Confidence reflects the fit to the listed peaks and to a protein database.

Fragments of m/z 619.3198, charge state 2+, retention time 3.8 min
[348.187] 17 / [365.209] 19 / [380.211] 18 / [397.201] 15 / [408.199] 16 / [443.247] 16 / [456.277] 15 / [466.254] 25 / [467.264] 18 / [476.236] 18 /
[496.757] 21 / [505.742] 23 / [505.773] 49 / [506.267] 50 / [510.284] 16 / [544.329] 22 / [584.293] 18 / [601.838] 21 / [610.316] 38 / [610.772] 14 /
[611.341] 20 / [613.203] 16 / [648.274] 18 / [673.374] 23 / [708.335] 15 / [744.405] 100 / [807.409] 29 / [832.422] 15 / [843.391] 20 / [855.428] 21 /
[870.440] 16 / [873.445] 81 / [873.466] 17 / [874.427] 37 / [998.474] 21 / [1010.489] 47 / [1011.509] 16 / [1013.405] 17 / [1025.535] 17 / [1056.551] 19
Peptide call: GLH[Carbamidomethyl]EAELQQR [tentative]; alternatively [Carbamidomethyl]-GLHEAELQQR [speculative]
Marked peaks (best match): 476.236 (b4-H2O+); 544.329 (y4+); 610.316 (p-H2O++); 673.374 (y5+); 744.405 (y6+); 807.409 (b7+); 855.428 (y7-H2O+); 873.445 (y7+)

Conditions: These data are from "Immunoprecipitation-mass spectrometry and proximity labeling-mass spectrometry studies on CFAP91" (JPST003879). Species: Mus musculus. Sample details: method: nanoLC-MS/MS, timsTOF Pro. For digestion, trypsin was used.